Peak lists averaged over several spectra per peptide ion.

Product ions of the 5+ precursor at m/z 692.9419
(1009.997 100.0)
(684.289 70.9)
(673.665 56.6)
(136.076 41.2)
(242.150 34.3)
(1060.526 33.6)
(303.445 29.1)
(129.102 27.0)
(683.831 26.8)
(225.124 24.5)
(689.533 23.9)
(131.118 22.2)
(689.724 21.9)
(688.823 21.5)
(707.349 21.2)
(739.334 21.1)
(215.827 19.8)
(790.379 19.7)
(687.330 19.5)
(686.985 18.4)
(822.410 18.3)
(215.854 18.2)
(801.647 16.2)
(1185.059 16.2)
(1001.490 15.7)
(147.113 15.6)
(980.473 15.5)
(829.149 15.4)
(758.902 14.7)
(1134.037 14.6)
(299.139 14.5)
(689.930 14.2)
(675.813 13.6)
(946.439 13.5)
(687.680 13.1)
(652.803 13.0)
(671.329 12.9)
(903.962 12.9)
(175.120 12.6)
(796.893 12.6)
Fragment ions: 147.113 is y1, 822.410 is y13 2+, 903.962 is y14 2+, 1009.997 is y16 2+, 673.665 is y16 3+, 1060.526 is y17 2+, 707.349 is y17 3+, 1134.037 is y18 2+, 242.150 is b2, 980.473 is b9, 671.329 is b12 2+, 129.102 is y1-H2O, 1001.490 is y16-NH3 2+, 225.124 is b2-NH3, 689.533 is parent-NH3 5+, 136.076 is imm(Y), 689.724 is parent-NH3 5+ iso1, 689.930 is parent-NH3 5+ iso2
Ranked matches:
* IQEASHSQVLTM(ox)TPDYQSHFRTIEELQQK (confidence 90%)
PTMs: oxidation on M12
Monoisotopic mass: 3459.6729 Da
Backbone bonds with an ion: 8 of 28
Residues the ladder does not order: I1-Q2, E3-V9, L10-T11, P14-D15, Q17-Q28

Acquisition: The sample is from Escherichia coli. Fragmentation was done with HCD.